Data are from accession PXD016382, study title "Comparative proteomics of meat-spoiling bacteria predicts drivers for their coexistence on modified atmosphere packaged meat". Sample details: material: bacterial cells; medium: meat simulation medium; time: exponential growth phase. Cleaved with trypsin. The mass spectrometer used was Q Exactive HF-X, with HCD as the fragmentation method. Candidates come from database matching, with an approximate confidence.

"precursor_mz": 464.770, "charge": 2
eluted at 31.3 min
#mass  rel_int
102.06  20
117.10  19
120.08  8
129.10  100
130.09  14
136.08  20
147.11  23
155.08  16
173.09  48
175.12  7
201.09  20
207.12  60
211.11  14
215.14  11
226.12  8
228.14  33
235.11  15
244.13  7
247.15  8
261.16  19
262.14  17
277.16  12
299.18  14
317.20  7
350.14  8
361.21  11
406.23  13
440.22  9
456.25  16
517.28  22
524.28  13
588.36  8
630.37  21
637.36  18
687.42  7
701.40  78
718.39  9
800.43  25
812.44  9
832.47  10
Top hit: KYLYVDK
P(correct): 0.90
Modifications: none
Monoisotopic mass: 927.5066 Da
Cleavages seen: 6 of 6
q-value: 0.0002
Measured neutral mass: 927.525 Da
Annotation: 129.10 [y1-H2O], 130.09 [y1-NH3], 136.08 [Y immonium], 147.11 [y1], 244.13 [y2-H2O], 262.14 [y2], 361.21 [y3], 440.22 [int. YLY], 456.25 [parent-NH3 2+], 524.28 [y4], 637.36 [y5], 800.43 [y6]
Another precursor seems to contribute: VQALAEAAR (2+), giving 175.12 [y1], 228.14 [b2], 299.18 [b3], 317.20 [y3], 517.28 [y5], 630.37 [y6], 701.40 [y7]